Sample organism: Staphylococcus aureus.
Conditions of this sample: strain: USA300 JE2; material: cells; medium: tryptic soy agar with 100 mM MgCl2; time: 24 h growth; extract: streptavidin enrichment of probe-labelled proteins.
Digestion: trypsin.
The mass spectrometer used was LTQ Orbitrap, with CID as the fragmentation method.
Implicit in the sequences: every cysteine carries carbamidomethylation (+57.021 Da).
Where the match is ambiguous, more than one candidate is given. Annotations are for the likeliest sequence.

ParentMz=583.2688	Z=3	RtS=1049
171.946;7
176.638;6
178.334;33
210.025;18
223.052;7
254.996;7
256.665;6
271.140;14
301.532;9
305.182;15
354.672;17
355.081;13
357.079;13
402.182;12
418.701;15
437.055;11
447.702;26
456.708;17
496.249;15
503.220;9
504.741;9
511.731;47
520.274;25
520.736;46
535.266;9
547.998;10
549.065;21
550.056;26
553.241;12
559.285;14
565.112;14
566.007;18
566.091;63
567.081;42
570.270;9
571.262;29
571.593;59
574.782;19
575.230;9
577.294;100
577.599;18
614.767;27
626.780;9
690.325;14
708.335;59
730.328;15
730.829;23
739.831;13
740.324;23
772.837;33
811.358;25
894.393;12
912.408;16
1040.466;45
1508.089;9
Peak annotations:
305.182,y3
520.274,y5
577.294,y6
708.335,y7
354.672,y7^2
418.701,y8^2
504.741,y10^2
626.780,y12^2
271.140,b3
496.249,b5
740.324,b7
811.358,b8
912.408,b9
1040.466,b10
559.285,y6-H2O
690.325,y7-H2O
730.328,y14-H2O^2
894.393,b9-H2O
577.599,precursor-NH3^3
730.829,y14-H2O^2+i
First choice: VGNPQDEATQMGSQTGK - high
Modified residues: none
Elemental formula: C69H114N22O29S
Bond coverage: 9 of 16
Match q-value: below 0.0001
Precursor neutral mass: 1746.785 Da
Residues whose order the peaks leave open: V1-N3, P4-Q5, D6-E7, S13-Q14, T15-K17